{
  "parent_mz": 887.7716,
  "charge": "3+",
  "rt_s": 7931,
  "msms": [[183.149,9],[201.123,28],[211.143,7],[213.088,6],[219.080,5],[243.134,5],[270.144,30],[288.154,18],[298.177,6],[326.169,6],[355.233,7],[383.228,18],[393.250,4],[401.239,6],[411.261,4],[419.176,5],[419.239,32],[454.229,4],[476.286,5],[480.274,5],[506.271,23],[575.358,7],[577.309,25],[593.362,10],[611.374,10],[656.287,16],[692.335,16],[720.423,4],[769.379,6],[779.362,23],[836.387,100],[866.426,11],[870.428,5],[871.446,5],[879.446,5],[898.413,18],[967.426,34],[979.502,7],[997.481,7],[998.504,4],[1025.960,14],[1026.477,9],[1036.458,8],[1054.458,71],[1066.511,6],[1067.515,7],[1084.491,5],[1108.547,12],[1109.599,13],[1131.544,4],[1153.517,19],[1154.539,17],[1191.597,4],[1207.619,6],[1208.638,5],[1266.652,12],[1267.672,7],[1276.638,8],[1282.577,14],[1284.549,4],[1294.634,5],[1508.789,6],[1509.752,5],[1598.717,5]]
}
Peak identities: 183.149 -> internal LP-CO, 201.123 -> b2, 211.143 -> internal LP, 213.088 -> internal PD, 219.080 -> internal SM, 243.134 -> internal LE, 270.144 -> b3-H2O, 288.154 -> b3, 298.177 -> internal SLP, 326.169 -> internal LPD, 383.228 -> b4-H2O, 401.239 -> b4, 411.261 -> internal SLPL, 419.239 -> y3, 454.229 -> internal PDLGA, 506.271 -> y4, 577.309 -> y5, 593.362 -> b6-H2O, 611.374 -> b6, 692.335 -> y6, 779.362 -> y7, 836.387 -> y8, 967.426 -> y9, 1025.960 -> y20++, 1036.458 -> y10-H2O, 1054.458 -> y10, 1153.517 -> y11, 1266.652 -> b13, 1282.577 -> y12, 1508.789 -> b15
Rank 1: TVSLPLPDLGASDLEVSMGSDASPFR
P(correct): 0.99
Alternatives: none found
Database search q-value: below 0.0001; Neutral mass: 2660.293 Da; Order not shown by the fragments: T1-V2, P5-L6, P7-D13, P24-R26

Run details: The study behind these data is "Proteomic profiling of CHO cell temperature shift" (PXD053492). Sampled organism(s): Cricetulus griseus. Sample conditions: strain: CHO-K1 (monoclonal antibody producing); material: cells; medium: SFM-II; treatment: 37 °C (no shift). The digestion used trypsin. Setup: Orbitrap Eclipse, HCD.